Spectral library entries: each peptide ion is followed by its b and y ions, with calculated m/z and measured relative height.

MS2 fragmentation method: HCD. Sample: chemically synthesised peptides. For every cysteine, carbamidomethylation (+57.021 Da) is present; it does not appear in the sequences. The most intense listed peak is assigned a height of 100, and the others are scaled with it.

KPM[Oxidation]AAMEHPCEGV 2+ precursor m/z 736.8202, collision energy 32
561.234[100] y5
912.407[57] b8
672.773[36] y12++
649.770[34] b11++
585.249[21] b10++
1100.450[18] y10
226.155[16] b2
456.707[15] b8++
464.181[11] y4
775.348[10] b7
1029.413[9] y9
1344.538[9] y12
678.281[9] b12++
698.293[7] y6
646.305[7] b6

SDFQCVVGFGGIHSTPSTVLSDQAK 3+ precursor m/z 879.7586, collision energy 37
1045.552[100] y10
548.267[66] y5
147.113[54] y1
203.066[45] b2
661.352[39] y6
901.458[37] y18++
350.135[36] b3
1370.691[33] y13
218.150[32] y2
1233.632[32] y12
346.208[31] y3
950.992[17] y19++
1146.600[17] y11
685.849[15] y13++
1080.541[14] y21++
461.235[13] y4
760.420[12] y7
478.193[11] b4
948.500[11] y9

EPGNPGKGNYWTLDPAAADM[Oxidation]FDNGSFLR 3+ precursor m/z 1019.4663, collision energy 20
765.355[100] b14++
764.348[86] y14++
1529.702[47] b14
1014.464[41] b10
1527.690[38] y14
1288.563[30] y11
1217.526[21] y10
884.918[18] b17++
955.463[15] y8
1359.600[14] y12
821.862[13] y15++
808.395[12] y7
920.437[12] b18++
579.325[11] y5
1103.499[10] y19++
849.400[10] b16++
1642.717[10] y15
398.167[10] b4
693.368[10] y6
1102.499[10] y9
175.119[10] y1
707.841[10] b13++
1182.516[9] b22++
680.304[8] y12++
426.204[8] b9++
1414.675[7] b13
435.271[7] y3
1200.543[6] b11
1415.648[6] y26++
1330.116[5] y24++
1430.637[5] y13
651.299[5] b12++
288.203[5] y2
1301.591[5] b12
284.124[5] b3
1051.468[4] b20++
878.404[4] y16++
977.950[4] b19++
928.928[4] y17++
522.303[4] y4
813.881[4] b15++
1125.002[4] b21++
851.401[4] b9
552.241[3] b6
609.266[2] y10++
644.785[2] y11++

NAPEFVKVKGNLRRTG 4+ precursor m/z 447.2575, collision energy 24
534.314[100] y14+++
443.245[9] b8++
186.087[8] b2
557.993[8] y15+++
501.963[4] y13+++
687.920[3] y12++
458.949[3] y12+++
564.852[2] y10++
500.804[1] y9++
614.386[1] y11++
752.441[1] y13++
387.222[1] y7++
451.270[1] y8++
570.997[1] b15+++
409.926[1] y11+++
334.205[1] y9+++
283.140[1] b3
376.904[1] y10+++
433.247[1] b12+++

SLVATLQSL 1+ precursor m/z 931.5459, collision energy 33
300.192[100] b3
201.123[83] b2
371.229[41] b4
472.277[37] b5
347.193[22] y3
132.102[13] y1
585.361[8] b6
219.134[4] y2
460.277[4] y4
713.419[3] b7
561.324[3] y5
800.451[2] b8
632.361[2] y6

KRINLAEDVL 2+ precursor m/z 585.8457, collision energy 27
470.764[100] b8++
520.298[41] b9++
940.521[33] b8
825.494[10] b7
1039.589[8] b9
696.452[8] b6
231.170[7] y2
413.251[6] b7++
625.414[6] b5
132.102[6] y1
348.729[3] b6++
512.330[2] b4
285.203[1] b2
475.240[1] y4
346.197[1] y3
546.277[1] y5
313.211[1] b5++
1042.589[1] y9

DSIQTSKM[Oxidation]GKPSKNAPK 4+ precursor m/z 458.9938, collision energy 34
147.113[100] y1
741.425[65] y7
244.166[57] y2
695.380[51] y13++
371.216[32] y7++
203.066[30] b2
544.303[29] y15+++
506.608[24] y14+++
759.409[24] y14++
537.292[24] y10++
463.922[23] y13+++
429.246[14] y4
430.240[14] y12+++
573.314[13] y16+++
644.373[12] y6
315.203[12] y3
644.856[10] y12++
397.201[9] b11+++